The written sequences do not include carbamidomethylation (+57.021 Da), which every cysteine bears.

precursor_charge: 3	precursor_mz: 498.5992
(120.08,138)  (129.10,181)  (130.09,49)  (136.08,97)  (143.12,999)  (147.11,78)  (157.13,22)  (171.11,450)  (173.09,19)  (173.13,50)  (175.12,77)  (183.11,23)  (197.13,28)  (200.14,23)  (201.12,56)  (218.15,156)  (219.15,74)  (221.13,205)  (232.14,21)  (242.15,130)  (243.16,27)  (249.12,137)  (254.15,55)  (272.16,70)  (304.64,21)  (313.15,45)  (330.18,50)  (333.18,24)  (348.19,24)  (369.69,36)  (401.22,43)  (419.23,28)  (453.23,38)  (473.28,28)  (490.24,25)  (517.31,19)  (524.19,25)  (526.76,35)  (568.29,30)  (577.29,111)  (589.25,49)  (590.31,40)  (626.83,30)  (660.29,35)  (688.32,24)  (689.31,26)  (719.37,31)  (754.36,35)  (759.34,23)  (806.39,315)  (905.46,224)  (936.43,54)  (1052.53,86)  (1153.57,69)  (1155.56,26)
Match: GLAVTFVSEEKDAK [99%]
PTMs: none
Theoretical neutral mass: 1492.7773 Da
Error: -1.0 ppm
Backbone bonds with an ion: 11 of 13
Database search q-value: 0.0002
Neutral mass: 1492.776 Da
Order not fixed by the main ion series: G1-L2, E10-K11
Peak labels:
| m/z | ion |
|---|---|
| 147.11 | y1 |
| 218.15 | y2 |
| 333.18 | y3 |
| 590.31 | y5 |
| 719.37 | y6 |
| 806.39 | y7 |
| 905.46 | y8 |
| 453.23 | y8++ |
| 1052.53 | y9 |
| 526.76 | y9++ |
| 1153.57 | y10 |
| 577.29 | y10++ |
| 626.83 | y11++ |
| 171.11 | b2 |
| 242.15 | b3 |
| 129.10 | y1-H2O |
| 130.09 | y1-NH3 |
| 200.14 | y2-H2O |
| 201.12 | y2-NH3 |
| 568.29 | y10-H2O++ |
| 143.12 | a2 |
| 221.13 | internal TF-CO |
| 249.12 | internal TF |
| 254.15 | internal AVT-H2O |
| 272.16 | internal AVT |
| 330.18 | internal VTF-H2O |
| 348.19 | internal VTF |
| 419.23 | internal AVTF |
| 120.08 | imm(F) |

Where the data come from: The digesting enzyme was trypsin. The mass spectrometer used for acquisition was Q Exactive HF.